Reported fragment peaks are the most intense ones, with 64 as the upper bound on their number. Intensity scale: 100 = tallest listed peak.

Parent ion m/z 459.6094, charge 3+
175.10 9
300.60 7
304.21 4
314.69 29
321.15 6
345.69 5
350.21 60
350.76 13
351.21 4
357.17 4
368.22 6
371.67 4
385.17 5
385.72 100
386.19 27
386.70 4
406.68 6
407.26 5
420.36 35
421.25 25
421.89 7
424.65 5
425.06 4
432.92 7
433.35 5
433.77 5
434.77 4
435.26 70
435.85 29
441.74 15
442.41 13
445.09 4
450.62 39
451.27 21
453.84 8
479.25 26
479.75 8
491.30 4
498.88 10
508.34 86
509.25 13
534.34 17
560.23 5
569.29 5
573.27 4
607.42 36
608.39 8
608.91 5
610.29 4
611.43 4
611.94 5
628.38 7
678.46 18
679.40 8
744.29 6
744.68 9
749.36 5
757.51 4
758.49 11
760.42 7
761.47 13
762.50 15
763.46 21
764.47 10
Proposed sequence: [TMTpro]-DAHAAVGK[TMTpro]
P(correct): 99%
Also possible: nothing close
Mass error: -0.4 ppm | Share of listed intensity explained: 54% | Cleavages seen: 6 of 7 | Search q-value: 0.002 | Protein match: Zinc carboxypeptidase (KY5_5133c, A0A291QEK4) | Position in protein: 348-355
Assigned peaks: b3 2+ at 314.69; b4 2+ at 350.21; b5 2+ at 385.72; b1 at 420.36; y1-H2O at 433.35; b6 2+ at 435.26; y1 at 451.27; y7 2+ at 479.25; y2 at 508.34; y2 iso1 at 509.25; y3 at 607.42; y3 iso1 at 608.39; b3-H2O at 610.29; b3 at 628.38; y4 at 678.46; y4 iso1 at 679.40

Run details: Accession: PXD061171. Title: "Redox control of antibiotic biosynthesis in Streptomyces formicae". Organism(s): Streptomyces formicae. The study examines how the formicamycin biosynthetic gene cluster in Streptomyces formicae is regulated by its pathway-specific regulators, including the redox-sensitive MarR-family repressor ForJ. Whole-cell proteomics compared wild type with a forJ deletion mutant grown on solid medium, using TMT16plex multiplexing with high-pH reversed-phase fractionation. Recorded for this sample: material: whole-cell biomass; medium: SFM agar; time: 5 days growth. The proteins had been digested by trypsin. Spectra from Orbitrap Eclipse, fragmentation method CID. Fragment m/z values are accurate only to about 0.5.